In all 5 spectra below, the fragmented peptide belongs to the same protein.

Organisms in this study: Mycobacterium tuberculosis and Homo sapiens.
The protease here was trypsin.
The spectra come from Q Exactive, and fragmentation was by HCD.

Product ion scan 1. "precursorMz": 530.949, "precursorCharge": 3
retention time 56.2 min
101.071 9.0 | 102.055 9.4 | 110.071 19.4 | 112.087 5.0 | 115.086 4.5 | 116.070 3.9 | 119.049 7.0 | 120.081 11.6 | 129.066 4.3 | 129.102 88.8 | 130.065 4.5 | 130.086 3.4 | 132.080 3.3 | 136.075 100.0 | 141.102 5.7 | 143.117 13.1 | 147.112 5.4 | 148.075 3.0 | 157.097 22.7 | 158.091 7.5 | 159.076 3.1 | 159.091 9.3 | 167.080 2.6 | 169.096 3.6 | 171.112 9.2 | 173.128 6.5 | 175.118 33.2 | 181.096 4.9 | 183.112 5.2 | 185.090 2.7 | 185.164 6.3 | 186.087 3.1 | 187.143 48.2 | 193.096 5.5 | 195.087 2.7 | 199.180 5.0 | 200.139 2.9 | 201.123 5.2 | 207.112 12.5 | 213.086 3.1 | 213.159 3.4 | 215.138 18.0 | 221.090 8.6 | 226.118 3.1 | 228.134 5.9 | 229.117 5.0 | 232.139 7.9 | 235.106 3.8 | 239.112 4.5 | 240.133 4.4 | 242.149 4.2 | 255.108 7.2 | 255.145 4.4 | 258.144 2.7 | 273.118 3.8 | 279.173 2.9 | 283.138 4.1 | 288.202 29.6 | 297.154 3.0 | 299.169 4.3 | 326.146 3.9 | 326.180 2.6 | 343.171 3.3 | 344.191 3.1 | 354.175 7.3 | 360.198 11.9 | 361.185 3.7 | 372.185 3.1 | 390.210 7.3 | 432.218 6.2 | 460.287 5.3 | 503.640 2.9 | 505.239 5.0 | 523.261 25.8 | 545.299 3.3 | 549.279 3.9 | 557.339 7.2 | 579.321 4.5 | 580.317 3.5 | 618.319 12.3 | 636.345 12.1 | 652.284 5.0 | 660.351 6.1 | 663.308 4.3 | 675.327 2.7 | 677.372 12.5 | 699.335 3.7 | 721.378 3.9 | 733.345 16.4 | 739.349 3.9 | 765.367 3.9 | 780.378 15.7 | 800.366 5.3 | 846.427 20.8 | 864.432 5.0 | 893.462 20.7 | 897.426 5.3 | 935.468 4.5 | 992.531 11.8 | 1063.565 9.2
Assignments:
147.112: y1
580.317: y4
677.372: y5
780.378: y6
893.462: y7
992.531: y8
1063.565: y9
157.097: b2
228.134: b3
130.086: y1-NH3
129.102: a2
200.139: a3
186.087: internal-AGG
240.133: internal-SVA-H2O
258.144: internal-SVA
273.118: internal-AGGS
112.087: imm(R-NH3)
136.075: imm(Y)
Rank 1: GVAGGSVAVLCPYNRK
Reliability: confident, 98%

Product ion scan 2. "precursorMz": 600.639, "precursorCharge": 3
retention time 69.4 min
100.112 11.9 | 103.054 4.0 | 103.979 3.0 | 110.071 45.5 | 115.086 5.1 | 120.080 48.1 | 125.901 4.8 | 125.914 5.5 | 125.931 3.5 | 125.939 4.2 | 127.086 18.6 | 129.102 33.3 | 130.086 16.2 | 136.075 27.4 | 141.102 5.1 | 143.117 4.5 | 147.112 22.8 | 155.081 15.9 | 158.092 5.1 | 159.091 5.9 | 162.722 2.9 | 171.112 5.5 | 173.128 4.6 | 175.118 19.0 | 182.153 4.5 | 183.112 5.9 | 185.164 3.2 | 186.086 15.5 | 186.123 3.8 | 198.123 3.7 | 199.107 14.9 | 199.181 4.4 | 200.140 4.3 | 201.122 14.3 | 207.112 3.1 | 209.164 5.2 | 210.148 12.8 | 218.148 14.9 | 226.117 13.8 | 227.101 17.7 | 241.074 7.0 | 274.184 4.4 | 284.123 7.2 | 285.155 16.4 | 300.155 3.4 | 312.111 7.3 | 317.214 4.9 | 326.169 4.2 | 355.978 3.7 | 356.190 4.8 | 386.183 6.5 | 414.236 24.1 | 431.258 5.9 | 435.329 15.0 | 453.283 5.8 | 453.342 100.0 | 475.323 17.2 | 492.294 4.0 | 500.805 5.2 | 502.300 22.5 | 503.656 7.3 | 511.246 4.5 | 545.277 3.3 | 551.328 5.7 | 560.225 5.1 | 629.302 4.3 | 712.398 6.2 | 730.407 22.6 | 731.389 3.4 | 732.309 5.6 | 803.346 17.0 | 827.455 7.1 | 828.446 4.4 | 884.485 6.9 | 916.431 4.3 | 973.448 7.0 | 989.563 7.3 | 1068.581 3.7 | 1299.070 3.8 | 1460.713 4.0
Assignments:
147.112: y1
218.148: y2
317.214: y3
431.258: y4
502.300: y5
730.407: y7
827.455: y8
414.236: y8 2+
884.485: y9
828.446: y16 2+
629.302: b6
732.309: b7
803.346: b8
916.431: b9
973.448: b10
129.102: y1-H2O
130.086: y1-NH3
200.140: y2-H2O
201.122: y2-NH3
712.398: y7-H2O
226.117: b3-H2O
284.123: internal-GPE
285.155: internal-VAN
300.155: internal-EVA
312.111: internal-HCA
326.169: internal-PEV
356.190: internal-ANVA
386.183: internal-TFH
511.246: internal-PEVAN
110.071: imm(H)
120.080: imm(F)
Rank 1: GSVTFHCALGPEVANVAK
Reliability: confident, 99%

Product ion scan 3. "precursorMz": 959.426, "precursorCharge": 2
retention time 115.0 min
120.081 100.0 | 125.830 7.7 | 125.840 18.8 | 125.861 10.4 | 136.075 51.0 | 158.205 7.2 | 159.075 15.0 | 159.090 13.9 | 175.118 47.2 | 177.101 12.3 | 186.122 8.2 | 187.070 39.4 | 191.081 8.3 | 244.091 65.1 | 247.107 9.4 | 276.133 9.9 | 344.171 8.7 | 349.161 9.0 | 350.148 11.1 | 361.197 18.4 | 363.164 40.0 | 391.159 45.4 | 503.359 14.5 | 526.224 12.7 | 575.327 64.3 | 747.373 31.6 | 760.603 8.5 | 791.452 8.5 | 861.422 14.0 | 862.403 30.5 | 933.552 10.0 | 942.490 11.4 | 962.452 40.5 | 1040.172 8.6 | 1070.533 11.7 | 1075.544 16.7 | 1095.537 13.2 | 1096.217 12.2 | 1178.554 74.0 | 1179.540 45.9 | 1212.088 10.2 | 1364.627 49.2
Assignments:
175.118: y1
361.197: y2
575.327: y4
747.373: y6
861.422: y7
1075.544: y9
1178.554: y10
1364.627: y11
187.070: b2
244.091: b3
391.159: b4
344.171: y2-NH3
159.075: a2
363.164: a4
276.133: internal-AGF
350.148: internal-YW
120.081: imm(F)
136.075: imm(Y)
159.090: imm(W)
Rank 1: DAGFYWCLTNGDTLWR
Reliability: confident, 99%

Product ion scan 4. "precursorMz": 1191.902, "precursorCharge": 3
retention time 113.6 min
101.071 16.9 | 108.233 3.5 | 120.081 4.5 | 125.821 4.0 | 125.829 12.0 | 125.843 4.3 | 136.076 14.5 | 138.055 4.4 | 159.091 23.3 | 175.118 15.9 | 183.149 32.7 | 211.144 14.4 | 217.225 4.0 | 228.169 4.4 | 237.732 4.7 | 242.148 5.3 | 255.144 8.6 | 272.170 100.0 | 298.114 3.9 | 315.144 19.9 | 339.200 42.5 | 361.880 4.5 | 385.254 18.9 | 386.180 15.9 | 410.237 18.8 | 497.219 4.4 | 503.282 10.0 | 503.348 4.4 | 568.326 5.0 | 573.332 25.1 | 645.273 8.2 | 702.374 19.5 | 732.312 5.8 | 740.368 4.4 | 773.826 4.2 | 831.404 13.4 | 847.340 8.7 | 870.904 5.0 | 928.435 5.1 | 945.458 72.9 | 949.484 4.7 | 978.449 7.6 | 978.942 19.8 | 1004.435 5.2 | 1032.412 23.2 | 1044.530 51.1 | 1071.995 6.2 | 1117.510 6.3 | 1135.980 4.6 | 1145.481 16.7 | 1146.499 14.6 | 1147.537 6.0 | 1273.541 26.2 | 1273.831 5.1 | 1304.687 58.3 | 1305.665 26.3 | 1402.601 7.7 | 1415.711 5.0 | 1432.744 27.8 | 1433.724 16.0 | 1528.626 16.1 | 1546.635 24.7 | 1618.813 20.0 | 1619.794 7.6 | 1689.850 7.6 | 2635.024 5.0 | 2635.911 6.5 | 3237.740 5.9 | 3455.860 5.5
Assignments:
175.118: y1
272.170: y2
385.254: y3
573.332: y5
702.374: y6
831.404: y7
945.458: y8
1044.530: y9
1304.687: y11
1432.744: y12
1618.813: y13
1689.850: y14
645.273: b6
732.312: b7
847.340: b8
1032.412: b10
1145.481: b11
1273.541: b12
1402.601: b13
1546.635: b15
773.826: b15 2+
978.449: b19 2+
255.144: y2-NH3
928.435: y8-NH3
1415.711: y12-NH3
1528.626: b15-H2O
1117.510: a11
183.149: internal-PI-CO
211.144: internal-PI
242.148: internal-QL
315.144: internal-WQ
339.200: internal-PIQ
386.180: internal-QAW
410.237: internal-PIQA
101.071: imm(Q)
120.081: imm(F)
136.076: imm(Y)
159.091: imm(W)
Rank 1: YLCGAHSDGQLQEGSPIQAWQLFVNEESTIPR
Reliability: confident, 99%

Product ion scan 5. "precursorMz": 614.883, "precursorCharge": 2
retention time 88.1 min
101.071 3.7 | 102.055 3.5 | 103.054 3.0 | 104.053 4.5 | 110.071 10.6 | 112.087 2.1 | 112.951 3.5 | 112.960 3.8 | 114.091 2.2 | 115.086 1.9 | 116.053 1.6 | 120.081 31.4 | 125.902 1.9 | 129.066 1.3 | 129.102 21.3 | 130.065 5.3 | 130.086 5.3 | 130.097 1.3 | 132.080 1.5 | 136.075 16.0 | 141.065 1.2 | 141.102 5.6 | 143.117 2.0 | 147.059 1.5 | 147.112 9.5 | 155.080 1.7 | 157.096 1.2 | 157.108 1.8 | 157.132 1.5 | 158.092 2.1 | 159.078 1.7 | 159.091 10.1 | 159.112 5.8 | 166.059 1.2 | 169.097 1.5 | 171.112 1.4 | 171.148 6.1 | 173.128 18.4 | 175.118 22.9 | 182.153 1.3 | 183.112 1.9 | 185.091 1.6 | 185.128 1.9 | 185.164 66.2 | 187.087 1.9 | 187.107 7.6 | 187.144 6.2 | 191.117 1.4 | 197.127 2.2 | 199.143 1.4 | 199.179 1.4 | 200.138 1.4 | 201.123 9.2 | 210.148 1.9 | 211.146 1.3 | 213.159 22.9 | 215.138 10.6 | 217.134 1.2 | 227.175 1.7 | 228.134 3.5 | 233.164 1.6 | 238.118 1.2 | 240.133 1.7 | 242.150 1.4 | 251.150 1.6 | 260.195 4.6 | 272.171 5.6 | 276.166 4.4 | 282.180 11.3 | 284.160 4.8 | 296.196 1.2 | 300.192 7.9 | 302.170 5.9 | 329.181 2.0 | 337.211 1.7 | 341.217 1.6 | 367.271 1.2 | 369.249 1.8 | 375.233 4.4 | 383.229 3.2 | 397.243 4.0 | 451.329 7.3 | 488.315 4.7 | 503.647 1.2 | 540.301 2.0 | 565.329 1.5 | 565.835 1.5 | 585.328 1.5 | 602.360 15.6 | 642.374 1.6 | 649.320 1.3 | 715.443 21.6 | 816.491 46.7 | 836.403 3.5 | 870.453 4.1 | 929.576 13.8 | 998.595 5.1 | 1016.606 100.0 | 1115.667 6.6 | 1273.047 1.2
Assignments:
175.118: y1
276.166: y2
375.233: y3
488.315: y4
602.360: y5
715.443: y6
816.491: y7
929.576: y8
1016.606: y9
1115.667: y10
213.159: b2
300.192: b3
157.108: y1-H2O
158.092: y1-NH3
585.328: y5-NH3
998.595: y9-H2O
282.180: b3-H2O
185.164: a2
159.112: internal-VS-CO
169.097: internal-VS-H2O
173.128: internal-SL-CO
183.112: internal-SL-H2O
187.107: internal-VS
187.144: internal-LT-CO
197.127: internal-LT-H2O
200.138: internal-LN-CO
201.123: internal-SL
215.138: internal-LT
228.134: internal-LN
284.160: internal-SLT-H2O
302.170: internal-SLT
329.181: internal-TLN
341.217: internal-LNL
112.087: imm(R-NH3)
Rank 1: LVSLTLNLVTR
Reliability: confident, 99%

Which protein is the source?
Polymeric immunoglobulin receptor (PIGR, P01833, Homo sapiens).

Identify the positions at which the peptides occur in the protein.
GSVTFHCALGPEVANVAK (251-268), YLCGAHSDGQLQEGSPIQAWQLFVNEESTIPR (323-354), GVAGGSVAVLCPYNRK (361-376), DAGFYWCLTNGDTLWR (435-450), LVSLTLNLVTR (526-536).

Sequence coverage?
Out of 764 residues, 93; that is 12%.